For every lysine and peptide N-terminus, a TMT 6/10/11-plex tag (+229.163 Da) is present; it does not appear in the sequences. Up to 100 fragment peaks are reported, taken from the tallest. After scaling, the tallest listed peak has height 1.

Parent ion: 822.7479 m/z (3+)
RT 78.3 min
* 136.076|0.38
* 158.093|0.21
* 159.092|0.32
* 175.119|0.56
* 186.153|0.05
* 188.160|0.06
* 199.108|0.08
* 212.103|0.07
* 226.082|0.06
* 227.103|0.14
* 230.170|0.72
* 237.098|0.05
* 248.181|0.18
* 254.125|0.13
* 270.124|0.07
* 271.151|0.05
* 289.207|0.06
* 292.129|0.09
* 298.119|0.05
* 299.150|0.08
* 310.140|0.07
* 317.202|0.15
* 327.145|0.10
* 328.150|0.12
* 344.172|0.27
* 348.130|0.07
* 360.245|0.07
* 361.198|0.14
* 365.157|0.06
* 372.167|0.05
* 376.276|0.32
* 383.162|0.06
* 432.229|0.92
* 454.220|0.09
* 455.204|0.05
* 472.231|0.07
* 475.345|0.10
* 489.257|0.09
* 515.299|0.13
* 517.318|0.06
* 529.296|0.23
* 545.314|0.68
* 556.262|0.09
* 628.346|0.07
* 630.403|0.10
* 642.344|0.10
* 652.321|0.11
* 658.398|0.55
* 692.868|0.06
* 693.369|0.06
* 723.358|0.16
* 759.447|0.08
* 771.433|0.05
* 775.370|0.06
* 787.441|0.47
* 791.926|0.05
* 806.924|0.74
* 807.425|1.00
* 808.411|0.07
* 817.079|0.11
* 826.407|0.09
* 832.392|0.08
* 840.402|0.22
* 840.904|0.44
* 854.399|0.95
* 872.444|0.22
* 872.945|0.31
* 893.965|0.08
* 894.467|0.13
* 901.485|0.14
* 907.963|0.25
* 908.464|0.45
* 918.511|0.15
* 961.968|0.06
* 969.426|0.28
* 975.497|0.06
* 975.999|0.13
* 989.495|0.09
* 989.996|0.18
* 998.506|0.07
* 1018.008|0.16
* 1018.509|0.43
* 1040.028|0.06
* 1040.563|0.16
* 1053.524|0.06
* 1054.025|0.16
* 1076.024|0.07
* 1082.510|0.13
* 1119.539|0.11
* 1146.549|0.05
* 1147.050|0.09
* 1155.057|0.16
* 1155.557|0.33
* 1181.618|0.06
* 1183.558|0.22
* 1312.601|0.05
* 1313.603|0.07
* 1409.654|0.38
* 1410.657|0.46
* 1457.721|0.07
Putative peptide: SDLIENRPETIDMAYQWR
Assignment confidence: secure, 99%
Runners-up: n/a
Modified residues: only the fixed ones
Error: +0.3 ppm
Share of listed intensity explained: 75%
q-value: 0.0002
Precursor neutral mass: 2465.222 Da
Order taken from the database: none
Labelled peaks:
Imm-Y 136.08
y(1)-NH3 158.09
Imm-W 159.09
y(1) 175.12
internal PE-CO 199.11
internal PE 227.10
tag ion 230.17
internal NR 271.15
a(1) 289.21
internal YQ 292.13
internal PET-H2O 310.14
b(1) 317.20
internal PET 328.15
y(2)-NH3 344.17
y(2) 361.20
b(2) 432.23
y(3)-NH3 472.23
y(3) 489.26
a(3) 517.32
b(7)++ 529.30
b(3) 545.31
internal PETID 556.26
a(4) 630.40
b(9)++ 642.34
y(4) 652.32
b(4) 658.40
b(10)++ 692.87
b(10)++ isotope 693.37
y(5) 723.36
a(5) 759.45
b(5) 787.44
b(12)++ 806.92
b(12)++ isotope 807.43
prec-NH3+++ 817.08
y(13)++ 840.40
y(13)++ isotope 840.90
y(6) 854.40
b(13)++ 872.44
b(13)++ isotope 872.95
b(6) 901.49
b(14)++ 907.96
b(14)++ isotope 908.46
y(7) 969.43
b(15)++ 989.50
b(15)++ isotope 990.00
y(16)++ 1018.01
b(7)-NH3 1040.56
b(16)++ 1053.52
y(8) 1082.51
y(9) 1183.56
y(10) 1312.60
y(10) isotope 1313.60
y(11) 1409.65
y(11) isotope 1410.66

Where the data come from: Sample source (organism): Drosophila melanogaster. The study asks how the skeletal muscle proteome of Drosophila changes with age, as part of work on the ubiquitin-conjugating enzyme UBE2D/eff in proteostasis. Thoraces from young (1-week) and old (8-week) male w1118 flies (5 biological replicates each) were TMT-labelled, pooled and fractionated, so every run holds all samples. Conditions of this sample: run type: fraction series; strain: w1118; material: thorax (skeletal muscle), male; mixed conditions: age 1 week and 8 weeks; fraction: 13. Protein digestion was performed with trypsin. The measurements used Orbitrap Fusion as the mass spectrometer and HCD for fragmentation.